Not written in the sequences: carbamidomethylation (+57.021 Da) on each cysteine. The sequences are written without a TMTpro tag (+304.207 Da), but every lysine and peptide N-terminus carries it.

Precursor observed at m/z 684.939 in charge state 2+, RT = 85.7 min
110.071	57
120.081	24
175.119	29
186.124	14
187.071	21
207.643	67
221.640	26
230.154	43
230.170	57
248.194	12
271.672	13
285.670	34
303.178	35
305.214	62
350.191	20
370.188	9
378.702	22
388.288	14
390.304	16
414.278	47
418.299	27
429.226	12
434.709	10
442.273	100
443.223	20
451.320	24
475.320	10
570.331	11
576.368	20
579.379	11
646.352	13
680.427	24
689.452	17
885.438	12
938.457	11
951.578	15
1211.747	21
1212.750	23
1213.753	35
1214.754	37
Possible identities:
  LGTLTQK (almost certain)
Molecular formula: C49[13C]14H111N11[15N]4O17
Calculated mass: 1367.8633 Da
Share of listed intensity explained: 21%
Bonds covered: 6 of 6
Precursor neutral mass: 1367.863 Da
Labelled peaks: 305.214 = cleaved tag, 390.304 = a1, 418.299 = b1, 451.320 = y1, 475.320 = b2, 576.368 = b3, 579.379 = y2, 680.427 = y3, 689.452 = b4, 951.578 = y6

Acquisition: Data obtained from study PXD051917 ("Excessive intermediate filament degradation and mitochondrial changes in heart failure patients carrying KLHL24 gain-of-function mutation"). Organism of origin: Homo sapiens. Protease for the digest: trypsin. Fragment spectra were generated by HCD and measured on Orbitrap Exploris 480.